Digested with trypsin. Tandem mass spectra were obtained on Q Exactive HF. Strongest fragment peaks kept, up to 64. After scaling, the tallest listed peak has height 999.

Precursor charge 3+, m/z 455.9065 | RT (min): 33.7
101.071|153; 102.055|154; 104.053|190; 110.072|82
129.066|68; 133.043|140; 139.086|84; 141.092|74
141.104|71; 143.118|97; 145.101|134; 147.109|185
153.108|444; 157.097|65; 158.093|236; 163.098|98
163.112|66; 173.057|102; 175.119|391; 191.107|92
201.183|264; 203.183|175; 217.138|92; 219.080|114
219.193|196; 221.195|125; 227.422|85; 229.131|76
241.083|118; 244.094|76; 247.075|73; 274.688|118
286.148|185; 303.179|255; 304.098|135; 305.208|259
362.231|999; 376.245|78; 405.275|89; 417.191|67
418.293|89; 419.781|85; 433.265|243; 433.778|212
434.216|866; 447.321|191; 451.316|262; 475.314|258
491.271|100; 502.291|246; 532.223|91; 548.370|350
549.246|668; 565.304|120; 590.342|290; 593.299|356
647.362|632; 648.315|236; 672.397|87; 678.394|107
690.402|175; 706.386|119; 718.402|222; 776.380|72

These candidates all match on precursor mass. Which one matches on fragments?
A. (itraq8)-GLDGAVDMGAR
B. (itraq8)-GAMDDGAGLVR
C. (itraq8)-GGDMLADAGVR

Which one? A, (itraq8)-GLDGAVDMGAR.

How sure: 0.99
Peak labels: 175.119 = y1 | 303.179 = y3 | 434.216 = y4 | 549.246 = y5 | 648.315 = y6 | 776.380 = y8 | 362.231 = b1 | 475.314 = b2 | 590.342 = b3 | 647.362 = b4 | 718.402 = b5 | 158.093 = y1-17 | 229.131 = y2-17 | 286.148 = y3-17 | 417.191 = y4-17 | 532.223 = y5-17 | 447.321 = a2 | 690.402 = a5 | 101.071 = int GA-28 | 129.066 = int GA | 173.057 = int DG | 219.080 = int DM-28 | 244.094 = int DGA | 247.075 = int DM | 304.098 = int DMG | 104.053 = Imm-M